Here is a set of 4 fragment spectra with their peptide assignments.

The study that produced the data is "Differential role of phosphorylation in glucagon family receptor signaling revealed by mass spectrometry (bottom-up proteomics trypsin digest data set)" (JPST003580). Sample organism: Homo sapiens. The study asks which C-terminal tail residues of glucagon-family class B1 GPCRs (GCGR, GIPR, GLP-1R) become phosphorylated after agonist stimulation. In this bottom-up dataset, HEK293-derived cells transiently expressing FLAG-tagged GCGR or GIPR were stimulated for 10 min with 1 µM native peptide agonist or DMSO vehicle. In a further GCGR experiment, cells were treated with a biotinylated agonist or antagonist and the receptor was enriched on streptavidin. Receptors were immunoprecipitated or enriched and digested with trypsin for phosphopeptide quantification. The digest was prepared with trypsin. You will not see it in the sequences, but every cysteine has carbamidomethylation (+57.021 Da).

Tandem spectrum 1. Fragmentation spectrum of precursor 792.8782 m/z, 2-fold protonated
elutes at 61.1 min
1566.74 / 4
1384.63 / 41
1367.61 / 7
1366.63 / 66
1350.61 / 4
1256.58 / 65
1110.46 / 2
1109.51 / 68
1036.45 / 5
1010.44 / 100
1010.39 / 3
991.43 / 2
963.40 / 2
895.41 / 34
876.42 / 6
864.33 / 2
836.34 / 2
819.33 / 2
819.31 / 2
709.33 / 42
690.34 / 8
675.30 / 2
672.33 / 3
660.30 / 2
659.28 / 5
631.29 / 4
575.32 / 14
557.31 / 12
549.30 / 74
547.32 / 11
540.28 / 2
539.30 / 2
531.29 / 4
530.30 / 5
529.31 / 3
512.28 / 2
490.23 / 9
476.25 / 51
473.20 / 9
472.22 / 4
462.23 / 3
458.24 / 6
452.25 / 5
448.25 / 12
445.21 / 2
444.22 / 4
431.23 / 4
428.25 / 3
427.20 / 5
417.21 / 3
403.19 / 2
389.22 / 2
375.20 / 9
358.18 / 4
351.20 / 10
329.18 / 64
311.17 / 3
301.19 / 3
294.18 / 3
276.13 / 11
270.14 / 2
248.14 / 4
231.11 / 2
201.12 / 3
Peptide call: SIQFVDWCPTGFK
How sure: 0.99
Observed mass: 1583.742 Da
Peaks accounted for: 201.12 -> b2 | 248.14 -> int. QF-CO | 276.13 -> int. QF | 294.18 -> y2 | 301.19 -> a3 | 311.17 -> b3-H2O | 329.18 -> b3 | 351.20 -> y3 | 375.20 -> int. QFV | 389.22 -> int. IQF | 448.25 -> a4 | 452.25 -> y4 | 458.24 -> b4-H2O | 476.25 -> b4 | 490.23 -> int. QFVD | 531.29 -> y5-H2O | 547.32 -> a5 | 549.30 -> y5 | 557.31 -> b5-H2O | 575.32 -> b5 | 672.33 -> b6-H2O | 690.34 -> b6 | 709.33 -> y6 | 876.42 -> b7 | 895.41 -> y7 | 1010.44 -> y8 | 1036.45 -> b8 | 1109.51 -> y9 | 1256.58 -> y10 | 1366.63 -> y11-H2O | 1367.61 -> y11-NH3 | 1384.63 -> y11

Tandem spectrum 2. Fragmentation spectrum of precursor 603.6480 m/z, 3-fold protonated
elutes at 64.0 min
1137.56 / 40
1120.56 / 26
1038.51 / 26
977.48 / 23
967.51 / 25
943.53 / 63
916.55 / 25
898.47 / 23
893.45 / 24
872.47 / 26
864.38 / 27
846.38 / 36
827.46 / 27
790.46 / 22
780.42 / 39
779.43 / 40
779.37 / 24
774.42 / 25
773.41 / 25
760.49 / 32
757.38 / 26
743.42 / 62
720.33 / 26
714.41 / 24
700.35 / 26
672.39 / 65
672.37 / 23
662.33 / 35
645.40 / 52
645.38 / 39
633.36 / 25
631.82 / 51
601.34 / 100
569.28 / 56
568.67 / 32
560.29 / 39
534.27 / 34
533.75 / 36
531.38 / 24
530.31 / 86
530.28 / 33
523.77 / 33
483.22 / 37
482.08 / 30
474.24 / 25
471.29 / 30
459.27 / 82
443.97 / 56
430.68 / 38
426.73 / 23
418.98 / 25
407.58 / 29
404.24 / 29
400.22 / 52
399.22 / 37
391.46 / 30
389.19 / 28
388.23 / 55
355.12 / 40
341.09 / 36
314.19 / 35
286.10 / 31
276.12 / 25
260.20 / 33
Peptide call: FSFPGTTGSLAAAAAAAAAR
How sure: 0.90
Observed mass: 1807.922 Da
Peaks accounted for: 388.23 -> y4 | 399.22 -> y10-NH3++ | 459.27 -> y5 | 530.31 -> y6 | 601.34 -> y7 | 672.39 -> y8 | 720.33 -> b7-H2O | 743.42 -> y9 | 977.48 -> b10-H2O | 1137.56 -> b12

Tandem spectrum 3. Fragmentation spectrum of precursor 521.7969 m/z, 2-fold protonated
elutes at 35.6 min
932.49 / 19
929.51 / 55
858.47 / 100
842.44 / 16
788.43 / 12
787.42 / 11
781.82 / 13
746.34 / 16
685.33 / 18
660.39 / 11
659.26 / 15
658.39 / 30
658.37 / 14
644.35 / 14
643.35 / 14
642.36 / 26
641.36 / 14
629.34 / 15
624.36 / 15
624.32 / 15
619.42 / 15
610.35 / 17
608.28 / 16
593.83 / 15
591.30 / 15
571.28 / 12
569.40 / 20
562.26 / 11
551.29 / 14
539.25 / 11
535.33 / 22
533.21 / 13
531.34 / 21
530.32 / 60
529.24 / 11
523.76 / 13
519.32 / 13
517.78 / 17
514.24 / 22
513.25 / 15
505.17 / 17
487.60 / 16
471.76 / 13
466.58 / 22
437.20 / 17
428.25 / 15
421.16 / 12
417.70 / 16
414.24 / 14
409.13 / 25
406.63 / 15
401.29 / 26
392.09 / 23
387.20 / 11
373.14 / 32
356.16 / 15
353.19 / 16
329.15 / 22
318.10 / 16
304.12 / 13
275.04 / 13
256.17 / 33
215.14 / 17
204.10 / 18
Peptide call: LAAEQELIR
How sure: 0.99
Observed mass: 1041.579 Da
Peaks accounted for: 256.17 -> b3 | 329.15 -> int. AEQ | 401.29 -> y3 | 530.32 -> y4 | 641.36 -> y5-NH3 | 658.39 -> y5 | 787.42 -> y6 | 858.47 -> y7 | 929.51 -> y8

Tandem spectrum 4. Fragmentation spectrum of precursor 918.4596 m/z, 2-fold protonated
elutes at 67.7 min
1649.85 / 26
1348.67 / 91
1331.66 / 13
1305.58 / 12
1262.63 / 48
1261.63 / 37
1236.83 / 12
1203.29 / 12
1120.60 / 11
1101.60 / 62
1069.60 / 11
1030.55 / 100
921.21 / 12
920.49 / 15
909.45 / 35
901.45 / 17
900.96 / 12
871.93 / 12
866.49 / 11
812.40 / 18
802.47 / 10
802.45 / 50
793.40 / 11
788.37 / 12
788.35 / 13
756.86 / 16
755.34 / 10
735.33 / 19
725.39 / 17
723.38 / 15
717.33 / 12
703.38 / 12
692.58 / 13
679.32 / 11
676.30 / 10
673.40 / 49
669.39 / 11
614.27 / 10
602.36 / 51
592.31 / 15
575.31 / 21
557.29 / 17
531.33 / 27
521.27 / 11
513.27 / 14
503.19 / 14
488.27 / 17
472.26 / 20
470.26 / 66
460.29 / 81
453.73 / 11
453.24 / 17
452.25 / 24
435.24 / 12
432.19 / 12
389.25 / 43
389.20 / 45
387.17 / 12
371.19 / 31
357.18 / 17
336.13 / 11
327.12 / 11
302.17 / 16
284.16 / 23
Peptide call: LTSSVSCALDEAAAALTR
How sure: 0.99
Observed mass: 1834.905 Da
Peaks accounted for: 284.16 -> b3-H2O | 302.17 -> b3 | 371.19 -> b4-H2O | 389.20 -> b4 | 389.25 -> y3 | 432.19 -> int. SCAL | 460.29 -> y4 | 470.26 -> b5-H2O | 488.27 -> b5 | 531.33 -> y5 | 557.29 -> b6-H2O | 575.31 -> b6 | 602.36 -> y6 | 673.40 -> y7 | 717.33 -> b7-H2O | 735.33 -> b7 | 788.37 -> b8-H2O | 802.45 -> y8 | 901.45 -> b9-H2O | 909.45 -> precursor-H2O++ | 1030.55 -> y10 | 1101.60 -> y11 | 1261.63 -> y12 | 1262.63 -> y12 isotope | 1305.58 -> b13 | 1348.67 -> y13